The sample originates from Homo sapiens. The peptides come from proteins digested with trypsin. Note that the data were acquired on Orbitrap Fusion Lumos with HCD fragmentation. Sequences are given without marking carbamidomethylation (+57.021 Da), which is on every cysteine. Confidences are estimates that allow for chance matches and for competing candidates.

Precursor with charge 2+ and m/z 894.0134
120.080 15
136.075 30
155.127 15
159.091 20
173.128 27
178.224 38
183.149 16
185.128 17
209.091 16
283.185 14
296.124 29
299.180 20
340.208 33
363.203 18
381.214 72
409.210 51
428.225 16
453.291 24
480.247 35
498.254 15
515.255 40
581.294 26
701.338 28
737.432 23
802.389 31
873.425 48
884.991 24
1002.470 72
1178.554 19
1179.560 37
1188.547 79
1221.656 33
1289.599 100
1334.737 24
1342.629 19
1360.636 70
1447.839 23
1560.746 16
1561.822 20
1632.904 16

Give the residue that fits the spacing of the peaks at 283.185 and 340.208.
Measured gap 57.023 versus residue mass 57.021: a match to glycine (G).

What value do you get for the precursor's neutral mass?
With 1.00728 as the proton mass, (m/z − 1.00728) × 2 = 1786.012 Da.

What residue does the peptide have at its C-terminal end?
That is lysine (K).

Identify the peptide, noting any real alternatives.
ALESPER[Label:13C(6)15N(4)]PFLAILGGAK[Label:13C(6)15N(2)] (99%)

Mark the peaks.
- b8-NH3, 873.425
- b5-H2O, 480.247
- y4, 340.208
- b11, 1221.656
- y5, 453.291
- b12, 1334.737
- b13, 1447.839
- y14 2+, 737.432
- b2, 185.128
- b16, 1632.904
- imm(F), 120.080
- b5, 498.254
- y1, 155.127
- y3, 283.185

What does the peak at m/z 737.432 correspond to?
Peak at m/z 737.432, assigned y14 2+: the last 14 residues (SPERPFLAILGGAK), charge 2+.

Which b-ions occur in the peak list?
b2, b5, b11, b12, b13 and b16.

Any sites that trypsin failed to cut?
There are none.

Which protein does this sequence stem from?
Phosphoglycerate kinase 1 (PGK1, P00558), residues 200 to 216.